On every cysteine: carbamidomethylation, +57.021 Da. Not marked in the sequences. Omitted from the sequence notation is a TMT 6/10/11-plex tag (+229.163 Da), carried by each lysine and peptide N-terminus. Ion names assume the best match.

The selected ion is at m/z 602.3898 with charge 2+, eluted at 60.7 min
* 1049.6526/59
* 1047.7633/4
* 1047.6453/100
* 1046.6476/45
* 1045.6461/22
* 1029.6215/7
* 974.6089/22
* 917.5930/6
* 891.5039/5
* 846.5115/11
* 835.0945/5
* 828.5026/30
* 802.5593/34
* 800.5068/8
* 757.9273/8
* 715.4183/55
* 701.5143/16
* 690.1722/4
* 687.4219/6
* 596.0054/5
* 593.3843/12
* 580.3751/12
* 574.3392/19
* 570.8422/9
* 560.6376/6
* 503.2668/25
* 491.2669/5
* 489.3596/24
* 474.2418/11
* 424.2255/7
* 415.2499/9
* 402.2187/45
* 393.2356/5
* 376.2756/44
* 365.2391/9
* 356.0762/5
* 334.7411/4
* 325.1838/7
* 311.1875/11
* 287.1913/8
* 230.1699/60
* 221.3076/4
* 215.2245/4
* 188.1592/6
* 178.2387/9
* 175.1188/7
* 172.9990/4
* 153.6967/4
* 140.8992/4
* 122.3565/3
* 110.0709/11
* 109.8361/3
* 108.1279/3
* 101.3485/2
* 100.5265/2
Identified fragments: 230.1699 is whole tag, 287.1913 is b1, 376.2756 is y1, 402.2187 is b2, 489.3596 is y2, 503.2668 is b3, 593.3843 is prec-H2O(2+), 687.4219 is a5, 701.5143 is y4, 715.4183 is b5, 800.5068 is a6, 802.5593 is y5, 828.5026 is b6, 917.5930 is y6
Shortlist: {"GDTVLLK": "fairly confident, 95%"}
Modifications: only the fixed ones | Molecular formula: C49[13C]8H100N10[15N]2O15 | Backbone bonds with an ion: 5 of 6 | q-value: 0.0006 | Order not fixed by the main ion series: V4-L5

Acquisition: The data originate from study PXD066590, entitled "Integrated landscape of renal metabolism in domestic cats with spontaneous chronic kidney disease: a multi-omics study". The sample was prepared from Felis catus. Sample details: material: kidney medulla. The protease here was trypsin. The data come from Orbitrap Fusion Lumos.